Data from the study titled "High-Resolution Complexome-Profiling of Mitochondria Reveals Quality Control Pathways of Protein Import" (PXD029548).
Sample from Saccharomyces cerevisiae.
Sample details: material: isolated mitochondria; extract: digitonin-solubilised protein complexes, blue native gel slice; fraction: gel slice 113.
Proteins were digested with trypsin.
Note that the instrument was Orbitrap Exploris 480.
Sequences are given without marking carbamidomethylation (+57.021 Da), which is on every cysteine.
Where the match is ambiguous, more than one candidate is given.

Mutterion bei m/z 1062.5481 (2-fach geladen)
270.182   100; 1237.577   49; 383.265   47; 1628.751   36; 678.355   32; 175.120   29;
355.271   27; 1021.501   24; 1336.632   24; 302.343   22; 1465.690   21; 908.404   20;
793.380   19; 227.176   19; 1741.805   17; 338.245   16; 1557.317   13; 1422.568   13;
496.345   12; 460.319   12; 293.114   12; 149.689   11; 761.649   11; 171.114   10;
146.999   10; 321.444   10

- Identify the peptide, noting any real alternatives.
  LGVLIYEVSELDDQFIDR (0.99)

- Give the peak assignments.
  {"y1": 175.12, "y5": 678.36, "y6": 793.38, "y7": 908.40, "y8": 1021.50, "y10": 1237.58, "y11": 1336.63, "y12": 1465.69, "y13": 1628.75, "y14": 1741.81, "b2": 171.11, "b3": 270.18, "b4": 383.27, "b5": 496.35, "a4": 355.27, "int. LI": 227.18, "int. YE": 293.11}

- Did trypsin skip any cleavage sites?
  Missed sites: 0.